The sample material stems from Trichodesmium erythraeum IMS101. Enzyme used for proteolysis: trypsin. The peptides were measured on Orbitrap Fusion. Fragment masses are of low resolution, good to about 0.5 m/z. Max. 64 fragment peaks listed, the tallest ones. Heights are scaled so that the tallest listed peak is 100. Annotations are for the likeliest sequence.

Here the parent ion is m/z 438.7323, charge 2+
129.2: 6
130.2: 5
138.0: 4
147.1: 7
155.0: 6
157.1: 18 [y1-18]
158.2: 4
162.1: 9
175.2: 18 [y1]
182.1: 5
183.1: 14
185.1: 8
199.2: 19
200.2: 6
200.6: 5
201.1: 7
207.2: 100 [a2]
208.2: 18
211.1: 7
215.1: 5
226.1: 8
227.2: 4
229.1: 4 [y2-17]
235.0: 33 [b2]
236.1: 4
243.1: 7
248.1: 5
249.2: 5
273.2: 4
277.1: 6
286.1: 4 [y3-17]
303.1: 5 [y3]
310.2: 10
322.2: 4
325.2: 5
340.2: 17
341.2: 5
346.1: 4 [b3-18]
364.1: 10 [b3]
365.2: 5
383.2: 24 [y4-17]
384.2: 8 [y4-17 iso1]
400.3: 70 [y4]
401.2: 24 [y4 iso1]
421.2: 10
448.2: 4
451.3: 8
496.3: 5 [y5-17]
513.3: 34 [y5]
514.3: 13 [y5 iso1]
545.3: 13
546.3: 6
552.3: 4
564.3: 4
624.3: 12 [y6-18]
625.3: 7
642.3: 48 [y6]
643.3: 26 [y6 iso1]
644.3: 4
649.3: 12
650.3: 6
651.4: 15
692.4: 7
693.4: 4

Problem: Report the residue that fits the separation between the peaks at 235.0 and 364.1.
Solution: The gap equals 129.1 and corresponds to glutamate (E), which has a residue mass of 129.0.

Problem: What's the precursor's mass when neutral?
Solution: The neutral mass is 875.450 Da, from (m/z − 1.00728) × 2.

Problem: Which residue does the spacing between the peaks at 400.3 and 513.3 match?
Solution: Subtraction gives 113.0, which matches the residue mass of leucine or isoleucine (L/I) (113.1).

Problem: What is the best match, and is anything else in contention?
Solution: SFELPGAR (high, 99%)